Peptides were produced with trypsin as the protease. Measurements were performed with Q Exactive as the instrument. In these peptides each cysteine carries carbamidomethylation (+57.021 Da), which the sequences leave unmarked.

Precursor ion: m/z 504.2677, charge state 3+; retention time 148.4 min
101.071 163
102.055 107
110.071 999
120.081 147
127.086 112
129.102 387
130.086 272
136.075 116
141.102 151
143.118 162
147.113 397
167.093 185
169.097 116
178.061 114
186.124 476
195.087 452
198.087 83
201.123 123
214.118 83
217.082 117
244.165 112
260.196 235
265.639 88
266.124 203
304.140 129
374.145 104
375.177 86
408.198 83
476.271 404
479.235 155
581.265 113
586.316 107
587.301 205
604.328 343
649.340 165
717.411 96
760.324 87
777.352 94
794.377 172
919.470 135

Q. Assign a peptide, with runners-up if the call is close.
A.
1. NVGHAISDLQSELK 0.99

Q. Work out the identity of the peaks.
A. Imm-Q (101.071); Imm-E (102.055); Imm-H (110.071); y1-H2O (129.102); y1-NH3 (130.086); y1 (147.113); internal GH-CO (167.093); a2 (186.124); internal GH (195.087); internal IS (201.123); b2 (214.118); internal SE (217.082); y2 (260.196); internal GHA (266.124); b4 (408.198); y4 (476.271); b5 (479.235); y5-H2O (586.316); y5-NH3 (587.301); y5 (604.328); y12++ (649.340); y6 (717.411); b8-NH3 (777.352); b8 (794.377); y8 (919.470)

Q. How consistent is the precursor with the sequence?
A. Calculated m/z: 504.2669; error: +1.7 ppm.

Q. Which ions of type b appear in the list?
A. b2, b4, b5 and b8.